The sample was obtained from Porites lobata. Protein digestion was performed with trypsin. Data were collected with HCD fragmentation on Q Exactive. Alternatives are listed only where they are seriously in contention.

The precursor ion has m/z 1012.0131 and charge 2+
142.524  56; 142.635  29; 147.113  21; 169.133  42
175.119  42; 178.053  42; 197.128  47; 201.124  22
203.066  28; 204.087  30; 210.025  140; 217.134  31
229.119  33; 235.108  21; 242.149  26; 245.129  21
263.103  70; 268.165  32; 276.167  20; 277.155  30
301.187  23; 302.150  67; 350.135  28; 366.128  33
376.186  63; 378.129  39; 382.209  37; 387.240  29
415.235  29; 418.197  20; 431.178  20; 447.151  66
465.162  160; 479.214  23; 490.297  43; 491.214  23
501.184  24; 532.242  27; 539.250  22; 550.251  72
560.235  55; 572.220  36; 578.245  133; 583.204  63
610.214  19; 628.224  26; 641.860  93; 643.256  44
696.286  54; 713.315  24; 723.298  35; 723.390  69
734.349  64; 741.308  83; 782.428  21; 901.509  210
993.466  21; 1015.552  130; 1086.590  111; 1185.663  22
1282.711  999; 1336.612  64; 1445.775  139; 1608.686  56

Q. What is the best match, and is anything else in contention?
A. SDFDLYPVANPSNITLTR, probability 99%

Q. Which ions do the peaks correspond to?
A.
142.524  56 [?]; 142.635  29 [?]; 147.113  21 [?]; 169.133  42 [int(PV-CO)]
175.119  42 [y1]; 178.053  42 [?]; 197.128  47 [int(PV)]; 201.124  22 [int(DL-CO)]
203.066  28 [b2]; 204.087  30 [?]; 210.025  140 [?]; 217.134  31 [?]
229.119  33 [int(DL)]; 235.108  21 [int(DF-CO)]; 242.149  26 [?]; 245.129  21 [?]
263.103  70 [int(DF)]; 268.165  32 [int(PVA)]; 276.167  20 [y2]; 277.155  30 [int(LY)]
301.187  23 [?]; 302.150  67 [?]; 350.135  28 [b3]; 366.128  33 [?]
376.186  63 [int(FDL)]; 378.129  39 [int(DFD)]; 382.209  37 [int(PVAN)]; 387.240  29 [?]
415.235  29 [?]; 418.197  20 [?]; 431.178  20 [?]; 447.151  66 [b4-H2O]
465.162  160 [b4]; 479.214  23 [?]; 490.297  43 [y4]; 491.214  23 [int(DFDL)]
501.184  24 [?]; 532.242  27 [?]; 539.250  22 [int(FDLY)]; 550.251  72 [a5]
560.235  55 [b5-H2O]; 572.220  36 [?]; 578.245  133 [b5]; 583.204  63 [?]
610.214  19 [?]; 628.224  26 [?]; 641.860  93 [y12²⁺]; 643.256  44 [?]
696.286  54 [?]; 713.315  24 [a6]; 723.298  35 [b6-H2O]; 723.390  69 [y13²⁺]
734.349  64 [?]; 741.308  83 [b6]; 782.428  21 [?]; 901.509  210 [y8]
993.466  21 [?]; 1015.552  130 [y9]; 1086.590  111 [y10]; 1185.663  22 [y11]
1282.711  999 [y12]; 1336.612  64 [?]; 1445.775  139 [y13]; 1608.686  56 [?]